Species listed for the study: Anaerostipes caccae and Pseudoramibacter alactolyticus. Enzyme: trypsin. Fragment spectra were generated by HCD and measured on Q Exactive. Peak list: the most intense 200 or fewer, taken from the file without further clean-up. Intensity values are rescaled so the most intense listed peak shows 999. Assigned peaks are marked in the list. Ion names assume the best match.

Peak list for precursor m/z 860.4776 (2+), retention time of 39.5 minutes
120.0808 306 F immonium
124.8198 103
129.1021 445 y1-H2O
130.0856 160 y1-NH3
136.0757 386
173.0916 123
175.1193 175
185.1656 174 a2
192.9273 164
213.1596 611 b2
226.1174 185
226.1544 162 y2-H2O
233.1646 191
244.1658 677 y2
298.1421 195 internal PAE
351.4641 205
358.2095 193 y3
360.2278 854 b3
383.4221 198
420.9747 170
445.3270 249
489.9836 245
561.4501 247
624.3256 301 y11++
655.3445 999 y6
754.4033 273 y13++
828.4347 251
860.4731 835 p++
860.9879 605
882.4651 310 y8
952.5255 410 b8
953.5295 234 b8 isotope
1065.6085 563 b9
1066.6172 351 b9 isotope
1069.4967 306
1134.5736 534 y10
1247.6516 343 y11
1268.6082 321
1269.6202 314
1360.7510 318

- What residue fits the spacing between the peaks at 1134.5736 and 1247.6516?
  Between the peaks lies a gap of 113.0780, matching leucine or isoleucine (L/I), for which the residue mass is 113.0841.

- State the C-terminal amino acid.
  Lysine (K)

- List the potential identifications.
  LVFIIDHNIPAENPK - 99%

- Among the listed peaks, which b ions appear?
  b2, b3, b8 and b9.

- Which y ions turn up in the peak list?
  y2, y3, y6, y8, y10, y11 and y13.

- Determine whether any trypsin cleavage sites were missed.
  Zero missed sites.

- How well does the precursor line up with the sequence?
  m/z calculated: 860.4751. Resulting error: +3.0 ppm.